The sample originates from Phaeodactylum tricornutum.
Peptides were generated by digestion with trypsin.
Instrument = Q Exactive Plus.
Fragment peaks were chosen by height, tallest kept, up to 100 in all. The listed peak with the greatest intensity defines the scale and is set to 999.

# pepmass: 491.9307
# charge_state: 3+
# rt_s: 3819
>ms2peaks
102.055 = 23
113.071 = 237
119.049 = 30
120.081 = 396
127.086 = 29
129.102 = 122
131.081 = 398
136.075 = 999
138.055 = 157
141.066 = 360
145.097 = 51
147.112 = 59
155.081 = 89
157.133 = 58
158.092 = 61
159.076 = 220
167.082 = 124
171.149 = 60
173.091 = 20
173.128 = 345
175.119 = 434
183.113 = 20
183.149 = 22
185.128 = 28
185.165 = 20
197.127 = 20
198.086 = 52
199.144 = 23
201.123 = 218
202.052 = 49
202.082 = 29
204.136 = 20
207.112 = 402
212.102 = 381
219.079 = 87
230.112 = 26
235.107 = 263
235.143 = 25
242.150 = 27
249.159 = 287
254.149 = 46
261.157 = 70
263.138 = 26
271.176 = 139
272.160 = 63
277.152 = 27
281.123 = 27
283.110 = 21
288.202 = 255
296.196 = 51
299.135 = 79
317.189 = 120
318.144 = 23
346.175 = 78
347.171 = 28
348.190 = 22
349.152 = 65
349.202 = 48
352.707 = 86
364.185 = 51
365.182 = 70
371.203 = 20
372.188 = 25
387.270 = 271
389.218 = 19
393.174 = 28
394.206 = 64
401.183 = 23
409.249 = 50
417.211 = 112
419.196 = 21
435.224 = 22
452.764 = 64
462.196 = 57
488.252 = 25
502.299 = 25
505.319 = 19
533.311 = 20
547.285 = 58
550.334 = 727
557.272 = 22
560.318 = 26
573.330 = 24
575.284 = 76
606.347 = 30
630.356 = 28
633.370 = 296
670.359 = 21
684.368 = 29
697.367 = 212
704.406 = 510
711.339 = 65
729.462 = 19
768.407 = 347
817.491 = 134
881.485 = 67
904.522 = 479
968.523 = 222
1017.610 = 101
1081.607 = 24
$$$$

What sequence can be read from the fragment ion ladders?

With a charge of 3+, the precursor at m/z 491.9307 amounts to 1472.770 Da as a neutral molecule.

y series, read from the C-terminus, beginning at water plus a proton (19.018):
y1 175.119: +156.101 = R
y2 288.202: +113.083 = L/I
y3 387.270: +99.068 = V
y4 550.334: +163.064 = Y
y5 697.367: +147.033 = M(+15.99)
y6 768.407: +71.040 = A
y7 881.485: +113.078 = L/I
y8 968.523: +87.038 = S
y9 1081.607: +113.084 = L/I
From the final y ion to the whole peptide (MH+): 392.17 = unidentified residues

b series | from N-terminus | start H+ (1.007):
b2 159.076: +158.069 = a gap consistent with A + S, or G + T
b3 230.112: +71.036 = A
b4 393.174: +163.062 = Y

These singly charged ions give only part of the sequence: {158.069}AYLSLAM[+15.9949]YVLR. Leu and Ile weigh the same, so both are written L.

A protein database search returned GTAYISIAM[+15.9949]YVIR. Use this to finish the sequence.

GT weighs 158.069, for the gap of 158.069.
Total: 1472.770 Da calculated, 1472.770 Da from the precursor.

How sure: 0.99
Fragment matches:
y1	175.12
y2	288.20
y3	387.27
y4	550.33
y5	697.37
y6	768.41
y7	881.49
y8	968.52
y9	1081.61
b2	159.08
b3	230.11
b4	393.17
y1-NH3	158.09
y2-NH3	271.18
y4-NH3	533.31
y5-CH4SO	633.37
y6-CH4SO	704.41
y7-CH4SO	817.49
y8-CH4SO	904.52
y9-CH4SO	1017.61
b2-H2O	141.07
b3-H2O	212.10
b5-H2O	488.25
b6-H2O	575.28
a2	131.08
a4	365.18
int TA-CO	145.10
int TA-H2O	155.08
int IA-CO	157.13
int TA	173.09
int IS-CO	173.13
int IS-H2O	183.11
int IA	185.13
int IS	201.12
int AY-CO	207.11
int AM[+15.9949]	219.08
int AY	235.11
int YV-CO	235.14
int YI-CO	249.16
int SIA-H2O	254.15
int YV	263.14
int SIA	272.16
int YI	277.15
int YIS-H2O	346.18
int AYI	348.19
int YIS	364.19
int SIAM[+15.9949]	419.20
int AYIS	435.22
imm. Y	136.08